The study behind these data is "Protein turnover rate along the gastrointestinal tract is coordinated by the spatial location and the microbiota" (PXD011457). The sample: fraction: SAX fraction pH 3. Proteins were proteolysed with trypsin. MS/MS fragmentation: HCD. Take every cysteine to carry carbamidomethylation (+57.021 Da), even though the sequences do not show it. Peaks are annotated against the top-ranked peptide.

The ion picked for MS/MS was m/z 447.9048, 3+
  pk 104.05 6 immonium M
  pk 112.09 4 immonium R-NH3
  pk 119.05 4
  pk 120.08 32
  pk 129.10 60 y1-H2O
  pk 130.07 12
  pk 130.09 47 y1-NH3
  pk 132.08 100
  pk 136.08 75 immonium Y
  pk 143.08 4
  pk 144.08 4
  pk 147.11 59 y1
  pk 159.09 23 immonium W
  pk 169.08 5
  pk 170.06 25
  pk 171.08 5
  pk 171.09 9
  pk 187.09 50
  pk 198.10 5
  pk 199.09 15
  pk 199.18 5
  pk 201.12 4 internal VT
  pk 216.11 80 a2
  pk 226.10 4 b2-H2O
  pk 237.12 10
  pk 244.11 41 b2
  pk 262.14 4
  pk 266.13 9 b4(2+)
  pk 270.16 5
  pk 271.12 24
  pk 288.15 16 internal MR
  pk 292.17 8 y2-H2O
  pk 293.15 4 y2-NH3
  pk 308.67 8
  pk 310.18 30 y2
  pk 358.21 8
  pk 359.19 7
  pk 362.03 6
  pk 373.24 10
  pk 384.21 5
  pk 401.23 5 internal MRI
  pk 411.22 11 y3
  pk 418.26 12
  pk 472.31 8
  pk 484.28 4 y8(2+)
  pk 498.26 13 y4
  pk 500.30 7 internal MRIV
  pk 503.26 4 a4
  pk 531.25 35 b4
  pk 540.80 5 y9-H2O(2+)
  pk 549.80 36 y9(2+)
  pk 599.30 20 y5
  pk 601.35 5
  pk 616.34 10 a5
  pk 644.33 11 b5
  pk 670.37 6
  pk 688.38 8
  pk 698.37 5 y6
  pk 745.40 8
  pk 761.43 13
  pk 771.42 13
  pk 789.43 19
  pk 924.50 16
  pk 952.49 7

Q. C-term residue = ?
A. Lysine, written K.

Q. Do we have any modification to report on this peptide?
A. The answer is no.

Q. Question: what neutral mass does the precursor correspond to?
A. In daltons, 1340.693, from (m/z − 1.00728) × 3.

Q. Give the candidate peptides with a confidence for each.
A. GWMRIVTSTYK
ID confidence: 0.99